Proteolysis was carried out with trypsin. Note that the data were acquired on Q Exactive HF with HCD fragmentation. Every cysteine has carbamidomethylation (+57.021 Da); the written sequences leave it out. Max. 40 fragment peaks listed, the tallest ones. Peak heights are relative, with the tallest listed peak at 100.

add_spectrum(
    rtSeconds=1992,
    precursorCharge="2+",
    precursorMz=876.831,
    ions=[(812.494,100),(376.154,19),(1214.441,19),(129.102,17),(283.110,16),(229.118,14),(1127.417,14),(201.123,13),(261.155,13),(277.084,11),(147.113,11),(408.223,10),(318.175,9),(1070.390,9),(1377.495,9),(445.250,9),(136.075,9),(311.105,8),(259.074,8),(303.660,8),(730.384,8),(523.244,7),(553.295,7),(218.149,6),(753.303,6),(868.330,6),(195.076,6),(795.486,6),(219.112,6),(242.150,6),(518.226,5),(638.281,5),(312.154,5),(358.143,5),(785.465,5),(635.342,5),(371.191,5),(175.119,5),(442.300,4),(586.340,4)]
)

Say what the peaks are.
147.113 (y1), 261.155 (y2), 408.223 (y3), 638.281 (y5), 753.303 (y6), 868.330 (y7), 1070.390 (y9), 1127.417 (y10), 1214.441 (y11), 1377.495 (y12), 229.118 (b2), 376.154 (b3), 129.102 (y1-H2O), 312.154 (b3-CH4SO), 358.143 (b3-H2O), 201.123 (a2), 136.075 (imm. Y)

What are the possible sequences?
VEM[Oxidation]YSGSDDDDDFNK
Confidence in the match: 0.99